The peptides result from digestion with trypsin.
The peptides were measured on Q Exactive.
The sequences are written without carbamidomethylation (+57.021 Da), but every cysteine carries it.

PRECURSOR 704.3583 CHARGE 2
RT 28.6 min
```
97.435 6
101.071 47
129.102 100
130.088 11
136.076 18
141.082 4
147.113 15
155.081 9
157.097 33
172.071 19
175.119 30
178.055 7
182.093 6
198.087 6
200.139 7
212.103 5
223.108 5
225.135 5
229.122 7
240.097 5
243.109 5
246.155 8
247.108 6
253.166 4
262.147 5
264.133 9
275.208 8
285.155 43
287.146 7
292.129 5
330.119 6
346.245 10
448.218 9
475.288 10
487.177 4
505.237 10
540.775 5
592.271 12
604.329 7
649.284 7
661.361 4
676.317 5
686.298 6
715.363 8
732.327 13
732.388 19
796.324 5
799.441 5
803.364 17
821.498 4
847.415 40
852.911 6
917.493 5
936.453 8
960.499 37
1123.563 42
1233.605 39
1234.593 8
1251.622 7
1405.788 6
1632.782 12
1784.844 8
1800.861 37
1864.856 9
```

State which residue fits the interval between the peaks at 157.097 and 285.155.
Taking the difference yields 128.058, in agreement with glutamine (Q), residue mass 128.059.

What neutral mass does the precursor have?
M = (m/z − 1.00728) × 2 = 1406.702 Da.

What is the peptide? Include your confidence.
GVQYLDQEEAKK
Reliability: 0.99

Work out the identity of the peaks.
129.102 a2; 101.071 imm Q; 285.155 b3; 1123.563 y9; 847.415 y7; 1233.605 y10-H2O; 960.499 y8; 157.097 b2; 732.388 y6; 136.076 imm Y; 147.113 y1; 130.088 y1-NH3; 346.245 y3; 475.288 y4; 264.133 QY-CO internal; 448.218 b4; 715.363 y6-NH3; 275.208 y2; 1234.593 y10-NH3; 1251.622 y10; 604.329 y5; 200.139 AK internal; 292.129 QY internal

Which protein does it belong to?
Rhodanese domain-containing protein (LOC112288082, A0A2K1JYR4, Physcomitrium patens), residues 83 to 94.

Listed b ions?
b2, b3 and b4.

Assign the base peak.
The peak at m/z 129.102 is a2: the first 2 residues (GV), charge 1+, minus CO.